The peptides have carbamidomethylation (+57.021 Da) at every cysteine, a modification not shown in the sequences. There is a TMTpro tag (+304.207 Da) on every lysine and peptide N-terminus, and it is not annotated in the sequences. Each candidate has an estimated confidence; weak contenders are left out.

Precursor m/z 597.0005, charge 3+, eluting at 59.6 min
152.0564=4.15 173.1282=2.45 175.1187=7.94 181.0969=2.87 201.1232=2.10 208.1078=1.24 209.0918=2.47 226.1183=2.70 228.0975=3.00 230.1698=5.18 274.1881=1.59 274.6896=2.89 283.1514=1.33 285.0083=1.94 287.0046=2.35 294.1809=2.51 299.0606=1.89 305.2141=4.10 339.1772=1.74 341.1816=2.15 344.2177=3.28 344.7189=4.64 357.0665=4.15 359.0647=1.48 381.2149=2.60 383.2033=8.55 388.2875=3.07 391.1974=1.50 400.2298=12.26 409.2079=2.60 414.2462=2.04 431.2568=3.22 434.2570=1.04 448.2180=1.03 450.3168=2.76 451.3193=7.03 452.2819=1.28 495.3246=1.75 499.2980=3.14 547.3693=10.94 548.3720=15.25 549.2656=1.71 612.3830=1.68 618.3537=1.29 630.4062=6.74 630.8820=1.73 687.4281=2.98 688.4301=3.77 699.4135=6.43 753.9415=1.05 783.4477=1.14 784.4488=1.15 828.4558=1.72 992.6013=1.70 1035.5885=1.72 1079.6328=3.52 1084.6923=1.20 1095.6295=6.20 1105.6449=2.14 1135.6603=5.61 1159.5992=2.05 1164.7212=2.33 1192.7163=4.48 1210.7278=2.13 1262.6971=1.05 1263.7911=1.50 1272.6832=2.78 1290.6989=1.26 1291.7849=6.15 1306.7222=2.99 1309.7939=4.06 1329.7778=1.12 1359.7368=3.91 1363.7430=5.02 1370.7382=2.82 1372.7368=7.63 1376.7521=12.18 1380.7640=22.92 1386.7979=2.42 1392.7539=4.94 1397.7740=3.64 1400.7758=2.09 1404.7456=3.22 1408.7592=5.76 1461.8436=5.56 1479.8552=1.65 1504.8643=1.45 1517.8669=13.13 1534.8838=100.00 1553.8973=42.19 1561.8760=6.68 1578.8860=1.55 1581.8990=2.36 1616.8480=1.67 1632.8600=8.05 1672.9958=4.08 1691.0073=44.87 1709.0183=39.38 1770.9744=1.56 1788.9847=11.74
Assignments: 175.1187 [y1 +R]; 400.2298 [y3 +PQ]; 499.2980 [y4 +V]; 612.3830 [y5 +L]; 699.4135 [y6 +S]; 828.4558 [y7 +E]; 630.8820 [y8^2+ +K]; 1290.6989 [b6]; 383.2033 [y3-NH3]; 1329.7778 [y9-H3PO4]; 431.2568 [b2-H3PO4]; 992.6013 [b4-H3PO4]; 1079.6328 [b5-H3PO4]; 1159.5992 [b5-H2O]; 1192.7163 [b6-H3PO4]; 1272.6832 [b6-H2O]; 1291.7849 [b7-H3PO4]; 1372.7368 [b7-NH3]; 1262.6971 [a6]; 1788.9847 [precursor]; 305.2141 [cleaved tag]
What it could be:
1. GS[Phospho]KESLVPQR	good
PTMs: phosphorylation on S2; Precursor error: +0.3 ppm; Intensity explained: 16%; Source protein: Serine/threonine-protein kinase LATS1 (Lats1, Q8BYR2); Protein positions: 180-189; Residues whose order the peaks leave open: G1-S2, P8-Q9

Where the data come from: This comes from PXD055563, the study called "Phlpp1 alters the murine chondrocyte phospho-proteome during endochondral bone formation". The sample originates from Mus musculus. Sample conditions: material: chondrocytes; extract: phosphopeptide enriched (Fe-NTA); fraction: 12. Protein cleavage by trypsin. Run on Orbitrap Fusion Lumos.